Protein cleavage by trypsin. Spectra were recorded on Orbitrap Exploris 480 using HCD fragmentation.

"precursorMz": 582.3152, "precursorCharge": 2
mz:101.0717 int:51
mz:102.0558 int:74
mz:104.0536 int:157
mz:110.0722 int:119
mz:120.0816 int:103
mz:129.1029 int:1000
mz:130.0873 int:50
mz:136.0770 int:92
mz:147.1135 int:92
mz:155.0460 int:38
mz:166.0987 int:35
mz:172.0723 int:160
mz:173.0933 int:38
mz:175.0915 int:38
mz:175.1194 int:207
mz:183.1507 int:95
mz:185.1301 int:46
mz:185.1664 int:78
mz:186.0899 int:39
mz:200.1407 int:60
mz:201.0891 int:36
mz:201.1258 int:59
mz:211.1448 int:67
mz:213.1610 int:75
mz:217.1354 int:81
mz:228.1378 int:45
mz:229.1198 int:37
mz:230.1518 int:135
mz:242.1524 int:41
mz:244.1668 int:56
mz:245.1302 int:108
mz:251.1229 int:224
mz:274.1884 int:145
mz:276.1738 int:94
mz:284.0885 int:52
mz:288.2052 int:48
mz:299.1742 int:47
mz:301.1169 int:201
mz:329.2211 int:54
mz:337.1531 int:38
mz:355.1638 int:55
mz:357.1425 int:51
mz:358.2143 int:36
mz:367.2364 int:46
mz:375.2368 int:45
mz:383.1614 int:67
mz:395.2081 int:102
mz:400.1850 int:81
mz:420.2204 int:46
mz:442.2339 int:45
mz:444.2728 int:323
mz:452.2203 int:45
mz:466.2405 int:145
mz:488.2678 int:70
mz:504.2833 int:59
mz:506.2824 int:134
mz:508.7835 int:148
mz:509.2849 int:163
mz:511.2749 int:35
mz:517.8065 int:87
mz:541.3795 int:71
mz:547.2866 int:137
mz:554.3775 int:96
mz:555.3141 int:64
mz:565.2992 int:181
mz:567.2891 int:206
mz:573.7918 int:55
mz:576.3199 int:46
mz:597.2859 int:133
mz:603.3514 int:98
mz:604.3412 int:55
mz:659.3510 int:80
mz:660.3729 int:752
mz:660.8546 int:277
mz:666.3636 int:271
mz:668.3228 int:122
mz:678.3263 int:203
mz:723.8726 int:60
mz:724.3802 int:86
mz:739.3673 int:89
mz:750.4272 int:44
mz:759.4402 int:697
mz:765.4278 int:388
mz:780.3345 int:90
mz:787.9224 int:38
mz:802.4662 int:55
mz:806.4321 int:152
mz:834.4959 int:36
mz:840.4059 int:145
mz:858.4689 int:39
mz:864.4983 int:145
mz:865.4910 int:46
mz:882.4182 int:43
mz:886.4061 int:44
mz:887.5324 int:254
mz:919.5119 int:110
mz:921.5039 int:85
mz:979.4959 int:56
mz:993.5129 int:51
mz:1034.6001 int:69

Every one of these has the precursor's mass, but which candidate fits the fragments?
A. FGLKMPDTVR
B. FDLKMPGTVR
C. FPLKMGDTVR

FPLKMGDTVR, labeled C.

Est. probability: 90%
Annotation:
m/z 104.0536: imm M
m/z 120.0816: imm F
m/z 175.1194: y1
m/z 217.1354: a2
m/z 245.1302: b2
m/z 274.1884: y2
m/z 358.2143: b3
m/z 375.2368: y3
m/z 395.2081: b7++
m/z 508.7835: y9++
m/z 509.2849: y9++ isotope
m/z 547.2866: y5
m/z 678.3263: y6
m/z 919.5119: y8
Probably co-isolated: TKVIVPDSAHGTNPATAAMAGYR, 4+, precursor 582.80. Ions: b2 230.1518, b3 329.2211, y4 466.2405, y5 597.2859, y6 668.3228, y8 840.4059